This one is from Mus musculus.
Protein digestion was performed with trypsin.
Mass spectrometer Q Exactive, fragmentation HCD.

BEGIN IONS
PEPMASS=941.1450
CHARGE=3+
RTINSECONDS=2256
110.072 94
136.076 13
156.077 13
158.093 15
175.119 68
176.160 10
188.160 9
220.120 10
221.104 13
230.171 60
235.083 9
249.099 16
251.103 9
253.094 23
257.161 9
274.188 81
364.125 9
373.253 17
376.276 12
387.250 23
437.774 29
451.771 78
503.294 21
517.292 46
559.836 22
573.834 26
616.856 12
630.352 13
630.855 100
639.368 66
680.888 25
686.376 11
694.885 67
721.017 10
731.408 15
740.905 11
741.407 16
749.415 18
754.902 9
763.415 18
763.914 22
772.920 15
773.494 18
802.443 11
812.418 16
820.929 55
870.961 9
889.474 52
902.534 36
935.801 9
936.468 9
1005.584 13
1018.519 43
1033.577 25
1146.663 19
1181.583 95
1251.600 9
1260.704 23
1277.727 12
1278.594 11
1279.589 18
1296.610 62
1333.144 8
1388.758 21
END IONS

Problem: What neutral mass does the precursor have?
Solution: 2820.413 Da, where the mass equals 3 times (m/z − 1.00728).

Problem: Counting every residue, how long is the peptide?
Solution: The peptide has 20 residues.

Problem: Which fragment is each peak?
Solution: [(110.072, "immonium H"), (136.076, "immonium Y"), (158.093, "y1-NH3"), (175.119, "y1"), (230.171, "tag ion"), (253.094, "int HD"), (257.161, "y2-NH3"), (274.188, "y2"), (387.250, "b3++"), (451.771, "b4++"), (517.292, "b5++"), (573.834, "b6++"), (630.855, "b7++"), (686.376, "b8-NH3++"), (694.885, "b8++"), (731.408, "y6"), (754.902, "b9-NH3++"), (763.415, "b9++"), (763.914, "b9++ isotope"), (773.494, "b3"), (802.443, "y7"), (812.418, "b10-NH3++"), (820.929, "b10++"), (889.474, "y8"), (902.534, "b4"), (1005.584, "a5"), (1018.519, "y9"), (1033.577, "b5"), (1146.663, "b6"), (1181.583, "y10"), (1260.704, "b7"), (1278.594, "y11-H2O"), (1279.589, "y11-NH3"), (1296.610, "y11"), (1388.758, "b8")]

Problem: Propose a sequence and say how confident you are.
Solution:
#1 [TMT6plex]-GK[TMT6plex]EEMLNQHDYESASLQEVR	99%

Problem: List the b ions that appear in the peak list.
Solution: b3, b4, b5, b6, b7, b8, b9 and b10.